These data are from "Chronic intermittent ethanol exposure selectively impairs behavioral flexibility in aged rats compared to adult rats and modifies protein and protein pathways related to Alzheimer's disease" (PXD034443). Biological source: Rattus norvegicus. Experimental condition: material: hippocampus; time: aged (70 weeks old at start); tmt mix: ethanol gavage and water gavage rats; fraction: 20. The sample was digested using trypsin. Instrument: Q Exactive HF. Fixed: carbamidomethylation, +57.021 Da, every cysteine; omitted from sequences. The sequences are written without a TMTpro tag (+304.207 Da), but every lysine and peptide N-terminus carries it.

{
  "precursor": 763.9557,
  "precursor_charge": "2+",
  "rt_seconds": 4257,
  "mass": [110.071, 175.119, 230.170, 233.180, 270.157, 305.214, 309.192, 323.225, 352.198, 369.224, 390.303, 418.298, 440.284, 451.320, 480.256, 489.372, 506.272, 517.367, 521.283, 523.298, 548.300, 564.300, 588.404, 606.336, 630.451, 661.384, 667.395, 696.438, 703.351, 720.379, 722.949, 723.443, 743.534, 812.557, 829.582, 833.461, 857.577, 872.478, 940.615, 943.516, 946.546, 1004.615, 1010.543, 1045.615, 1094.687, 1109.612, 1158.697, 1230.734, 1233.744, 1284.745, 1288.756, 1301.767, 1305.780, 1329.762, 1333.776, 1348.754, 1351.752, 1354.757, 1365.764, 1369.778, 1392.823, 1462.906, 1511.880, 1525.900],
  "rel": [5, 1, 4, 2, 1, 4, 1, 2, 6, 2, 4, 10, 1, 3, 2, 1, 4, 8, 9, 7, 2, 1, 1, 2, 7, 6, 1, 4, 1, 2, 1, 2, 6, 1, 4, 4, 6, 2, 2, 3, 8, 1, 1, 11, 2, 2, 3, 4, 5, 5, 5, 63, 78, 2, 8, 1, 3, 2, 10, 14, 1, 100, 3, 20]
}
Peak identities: 175.119 (y1), 369.224 (y3), 523.298 (y5), 1010.543 (y9), 1109.612 (y10), 418.298 (b1), 517.367 (b2), 630.451 (b3), 743.534 (b4), 857.577 (b5), 1004.615 (b6), 1158.697 (b8), 352.198 (y3-17), 506.272 (y5-17), 606.336 (y6-64), 720.379 (y7-64), 833.461 (y8-64), 946.546 (y9-64), 1045.615 (y10-64), 940.615 (b6-64), 1094.687 (b8-64), 390.303 (a1), 489.372 (a2), 829.582 (a5), 305.214 (intact tag)
Best candidate: LVLLNM[+15.9949]PGPPR (0.90)
Modifications: oxidation on M6
Precursor error: -0.4 ppm
Bonds covered: 8 of 10
Measured neutral mass: 1525.897 Da